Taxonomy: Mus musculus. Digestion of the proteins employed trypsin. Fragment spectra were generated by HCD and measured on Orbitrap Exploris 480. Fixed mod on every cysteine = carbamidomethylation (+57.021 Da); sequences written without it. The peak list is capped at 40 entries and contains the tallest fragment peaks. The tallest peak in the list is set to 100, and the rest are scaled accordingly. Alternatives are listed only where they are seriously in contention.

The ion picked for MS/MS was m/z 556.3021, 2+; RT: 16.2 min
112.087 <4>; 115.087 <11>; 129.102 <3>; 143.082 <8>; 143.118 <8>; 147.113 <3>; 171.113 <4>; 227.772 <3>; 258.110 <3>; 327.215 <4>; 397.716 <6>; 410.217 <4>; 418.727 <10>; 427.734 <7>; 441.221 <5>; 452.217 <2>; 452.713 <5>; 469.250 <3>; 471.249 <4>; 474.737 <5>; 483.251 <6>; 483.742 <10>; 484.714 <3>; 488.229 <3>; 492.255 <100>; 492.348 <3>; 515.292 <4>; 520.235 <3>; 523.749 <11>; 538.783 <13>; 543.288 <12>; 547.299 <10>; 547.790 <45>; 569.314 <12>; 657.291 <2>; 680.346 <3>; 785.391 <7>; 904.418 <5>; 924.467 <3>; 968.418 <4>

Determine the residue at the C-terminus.
K = lysine.

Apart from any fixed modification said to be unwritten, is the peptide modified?
Nope.

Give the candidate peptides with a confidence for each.
GLRSEHREK
Chance of being right: 0.99

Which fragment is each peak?
147.113 y1; 569.314 y4; 785.391 y6; 471.249 y7++; 171.113 b2; 327.215 b3; 543.288 b5; 680.346 b6; 418.727 b7++; 483.251 b8++; 129.102 y1-H2O; 924.467 y7-NH3; 410.217 b7-NH3++; 474.737 b8-NH3++; 143.118 a2; 515.292 a5; 547.299 precursor-H2O++; 547.790 precursor-NH3++; 112.087 immonium R-NH3

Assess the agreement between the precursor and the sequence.
The deviation from the calculated m/z of 556.3020 is +0.2 ppm.

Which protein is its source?
Dihydrolipoyllysine-residue succinyltransferase component of 2-oxoglutarate dehydrogenase complex, mitochondrial (Dlst, Q9D2G2), residues 219 to 227.

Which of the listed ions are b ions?
b2, b3, b5, b6, b7 and b8.